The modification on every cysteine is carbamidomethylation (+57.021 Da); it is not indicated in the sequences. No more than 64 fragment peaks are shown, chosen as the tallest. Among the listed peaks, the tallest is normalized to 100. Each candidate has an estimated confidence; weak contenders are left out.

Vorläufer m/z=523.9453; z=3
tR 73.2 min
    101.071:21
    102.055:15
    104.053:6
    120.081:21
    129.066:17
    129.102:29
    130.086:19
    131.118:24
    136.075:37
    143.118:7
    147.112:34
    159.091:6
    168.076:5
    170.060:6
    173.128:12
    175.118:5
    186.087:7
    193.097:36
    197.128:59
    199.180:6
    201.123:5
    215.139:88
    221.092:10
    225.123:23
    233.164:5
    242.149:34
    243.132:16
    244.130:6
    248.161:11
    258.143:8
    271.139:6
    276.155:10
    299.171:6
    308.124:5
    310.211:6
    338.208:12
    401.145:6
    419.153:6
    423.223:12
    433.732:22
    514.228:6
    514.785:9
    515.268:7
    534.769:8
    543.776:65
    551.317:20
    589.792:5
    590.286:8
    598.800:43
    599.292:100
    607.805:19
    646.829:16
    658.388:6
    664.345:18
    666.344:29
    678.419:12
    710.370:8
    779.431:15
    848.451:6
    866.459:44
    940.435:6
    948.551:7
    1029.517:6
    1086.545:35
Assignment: EILQGYSIDKFEK [0.99]
Chemical formula: C72H112N16O23
Calculated mass: 1568.8086 Da
Precursor error: +3.5 ppm
Bonds covered: 11 of 12
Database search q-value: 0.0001
Residues whose order the peaks leave open: E1-I2
Ions assigned:
    101.071:21 (imm. Q)
    102.055:15 (a1)
    104.053:6 (unassigned)
    120.081:21 (imm. F)
    129.066:17 (unassigned)
    129.102:29 (y1-H2O)
    130.086:19 (y1-NH3)
    131.118:24 (unassigned)
    136.075:37 (imm. Y)
    143.118:7 (unassigned)
    147.112:34 (y1)
    159.091:6 (unassigned)
    168.076:5 (unassigned)
    170.060:6 (unassigned)
    173.128:12 (int(SI-CO))
    175.118:5 (unassigned)
    186.087:7 (int(QG))
    193.097:36 (int(GY-CO))
    197.128:59 (unassigned)
    199.180:6 (unassigned)
    201.123:5 (int(SI))
    215.139:88 (a2)
    221.092:10 (int(GY))
    225.123:23 (b2-H2O)
    233.164:5 (unassigned)
    242.149:34 (int(LQ))
    243.132:16 (b2)
    244.130:6 (int(DK))
    248.161:11 (unassigned)
    258.143:8 (y2-H2O)
    271.139:6 (unassigned)
    276.155:10 (y2)
    299.171:6 (int(LQG))
    308.124:5 (int(GYS))
    310.211:6 (unassigned)
    338.208:12 (b3-H2O)
    401.145:6 (unassigned)
    419.153:6 (unassigned)
    423.223:12 (y3)
    433.732:22 (y7++)
    514.228:6 (unassigned)
    514.785:9 (unassigned)
    515.268:7 (y8++)
    534.769:8 (y9-H2O++)
    543.776:65 (y9++)
    551.317:20 (y4)
    589.792:5 (unassigned)
    590.286:8 (unassigned)
    598.800:43 (y10-H2O++)
    599.292:100 (y10-NH3++)
    607.805:19 (y10++)
    646.829:16 (unassigned)
    658.388:6 (unassigned)
    664.345:18 (y11++)
    666.344:29 (y5)
    678.419:12 (unassigned)
    710.370:8 (unassigned)
    779.431:15 (y6)
    848.451:6 (y7-H2O)
    866.459:44 (y7)
    940.435:6 (unassigned)
    948.551:7 (unassigned)
    1029.517:6 (y8)
    1086.545:35 (y9)

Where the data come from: Material from Marchantia polymorpha was analysed. Proteolysis: trypsin. Fragment spectra were generated by HCD and measured on Q Exactive Plus.